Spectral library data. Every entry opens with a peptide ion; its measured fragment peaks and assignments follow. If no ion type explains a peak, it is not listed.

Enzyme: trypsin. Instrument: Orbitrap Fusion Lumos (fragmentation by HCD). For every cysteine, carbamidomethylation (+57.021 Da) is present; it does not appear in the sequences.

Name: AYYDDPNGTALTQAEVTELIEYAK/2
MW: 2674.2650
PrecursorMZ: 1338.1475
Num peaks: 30
381.21 15 y3
510.26 32 y4
623.34 16 y5
628.23 19 b5
736.42 13 y6
839.32 10 b7
865.47 11 y7
966.51 26 y8
997.39 26 b9
1024.53 65 y19++
1025.03 100 y19++ 13C
1065.59 17 y9
1068.42 19 b10
1082.04 14 y20++
1082.55 23 y20++ 13C
1181.51 29 b11
1194.63 18 y10
1221.09 20 y22++
1282.56 17 b12
1329.63 93 parent-NH3++
1393.73 19 y12
1410.62 10 b13
1411.61 12 b13 13C
1481.65 9 b14
1482.66 10 b14 13C
1494.77 39 y13
1495.77 41 y13 13C
1607.86 17 y14
1678.90 25 y15
1709.77 9 b16
Conf.: 99%

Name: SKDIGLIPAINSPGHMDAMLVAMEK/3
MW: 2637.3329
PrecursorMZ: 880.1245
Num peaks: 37
129.10 100 y1-H2O
130.09 11 y1-NH3
141.10 12 int(PA-CO)
147.11 19 y1
169.10 30 int(PA)
171.11 11 int(IG)
198.12 12 b2-H2O
199.11 12 b2-NH3
216.13 33 b2
258.14 20 y2-H2O
276.16 19 y2
282.18 24 int(IPA)
284.20 14 int(IGL)
286.14 39 int(DIG)
313.15 22 b3-H2O
331.16 50 b3
396.22 14 int(PAIN)
399.22 28 int(DIGL)
407.20 19 y3
416.25 9 a4
444.25 15 b4
478.23 30 y4
483.26 13 b5-H2O
577.30 11 y5
614.35 22 b6
690.39 9 y6
699.44 9 a7
715.34 12 y13++
727.44 22 b7
892.46 11 y8
947.95 9 y18-NH3++
956.46 22 y18++
1007.49 12 y9
1429.66 29 y13
1516.70 9 y14
1630.73 9 y15
1911.92 12 y18
Conf.: 99%